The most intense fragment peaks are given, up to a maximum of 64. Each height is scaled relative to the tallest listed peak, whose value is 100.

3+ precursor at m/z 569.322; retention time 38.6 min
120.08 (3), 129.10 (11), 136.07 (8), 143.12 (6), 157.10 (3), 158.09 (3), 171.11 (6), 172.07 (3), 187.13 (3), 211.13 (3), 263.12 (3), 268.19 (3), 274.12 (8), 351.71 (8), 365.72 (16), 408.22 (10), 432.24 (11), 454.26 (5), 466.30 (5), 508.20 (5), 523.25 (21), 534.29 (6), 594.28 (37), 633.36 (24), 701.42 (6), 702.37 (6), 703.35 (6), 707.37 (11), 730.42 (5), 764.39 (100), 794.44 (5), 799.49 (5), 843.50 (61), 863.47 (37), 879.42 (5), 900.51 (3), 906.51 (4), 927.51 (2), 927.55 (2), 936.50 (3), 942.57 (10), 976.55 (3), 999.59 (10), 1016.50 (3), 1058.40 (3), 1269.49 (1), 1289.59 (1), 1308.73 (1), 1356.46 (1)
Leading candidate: VKEYLPIVGLADFNK (confidence 0.99)
PTMs: none; Matched intensity: 72%; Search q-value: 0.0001; Neutral mass: 1704.944 Da; Residues whose order the peaks leave open: V1-L5, F13-K15
Fragment assignments:
120.08 3 ?
129.10 11 y(1)-H2O
136.07 8 ?
143.12 6 ?
157.10 3 ?
158.09 3 ?
171.11 6 ?
172.07 3 ?
187.13 3 ?
211.13 3 ?
263.12 3 ?
268.19 3 ?
274.12 8 ?
351.71 8 ?
365.72 16 b(6)²⁺
408.22 10 y(3)
432.24 11 y(8)²⁺
454.26 5 ?
466.30 5 ?
508.20 5 ?
523.25 21 y(4)
534.29 6 ?
594.28 37 y(5)
633.36 24 b(5)
701.42 6 ?
702.37 6 ?
703.35 6 ?
707.37 11 y(6)
730.42 5 b(6)
764.39 100 y(7)
794.44 5 ?
799.49 5 ?
843.50 61 b(7)
863.47 37 y(8)
879.42 5 ?
900.51 3 ?
906.51 4 ?
927.51 2 ?
927.55 2 ?
936.50 3 ?
942.57 10 b(8)
976.55 3 y(9)
999.59 10 b(9)
1016.50 3 ?
1058.40 3 ?
1269.49 1 ?
1289.59 1 ?
1308.73 1 ?
1356.46 1 ?

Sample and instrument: The biological material was derived from Actinidia chinensis. Experimental condition: material: extracellular vesicles from pollen; treatment: germinated pollen; medium: germination medium (10% sucrose, boric acid, calcium nitrate). Protein digestion was performed with trypsin. Analysis was carried out on TripleTOF 6600.